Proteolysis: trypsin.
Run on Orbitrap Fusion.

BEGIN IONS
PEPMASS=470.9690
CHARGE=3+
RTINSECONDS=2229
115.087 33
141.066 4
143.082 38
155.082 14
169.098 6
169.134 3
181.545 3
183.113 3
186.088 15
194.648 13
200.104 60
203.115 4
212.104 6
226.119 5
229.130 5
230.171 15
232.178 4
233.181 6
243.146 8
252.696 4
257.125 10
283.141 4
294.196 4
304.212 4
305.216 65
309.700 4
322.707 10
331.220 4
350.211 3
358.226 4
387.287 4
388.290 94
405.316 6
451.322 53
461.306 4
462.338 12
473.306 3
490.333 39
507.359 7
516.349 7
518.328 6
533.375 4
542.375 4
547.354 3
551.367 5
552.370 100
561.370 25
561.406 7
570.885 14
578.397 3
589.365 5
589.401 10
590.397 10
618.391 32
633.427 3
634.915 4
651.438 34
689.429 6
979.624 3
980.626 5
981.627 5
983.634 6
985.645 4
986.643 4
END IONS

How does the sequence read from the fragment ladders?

Precursor: m/z 470.9690; charge: 3+; neutral mass: 1409.885 Da.

Reading the y ions from the C-terminus, with water plus a proton (19.018) as the start:
y1 451.322: +432.304 = K(+304.21)
y2 552.370: +101.048 = T
y3 651.438: +99.068 = V
From: last y ion; to: whole peptide (MH+); difference: 759.45 = a stretch of undetermined residues

b ladder (N-terminus first), start = proton (1.007):
b2 143.082: +142.075 = maybe A + A
b3 200.104: +57.022 = G

Given the precursor mass, the b ion at 200.104 and the y ion at 651.438 break bonds that are 560.36 apart: a gap consistent with K(+304.21) + Q

These steps get as far as [142.075]G[560.36]VTK[TMTpro], leaving the gaps open.

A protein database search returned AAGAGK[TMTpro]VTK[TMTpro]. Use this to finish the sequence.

AA accounts for the 142.075 gap (calc. 142.074).
AGK[TMTpro] accounts for the 560.36 gap (calc. 560.361).
The peptide's calculated mass is 1409.885 Da.

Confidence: confident, 99%
Fragment assignments: {"a2": 115.087, "b2": 143.082, "GAG internal": 186.088, "b3": 200.104, "AGAG internal": 257.125, "whole tag": 305.216, "y1": 451.322, "y4-H2O²⁺": 533.375, "y4²⁺": 542.375, "y2": 552.370, "AGK[TMTpro] internal": 561.370, "y5²⁺": 570.885, "GK[TMTpro]V internal": 589.401, "GAGK[TMTpro] internal": 618.391, "y3-H2O": 633.427, "y7²⁺": 634.915, "y3": 651.438}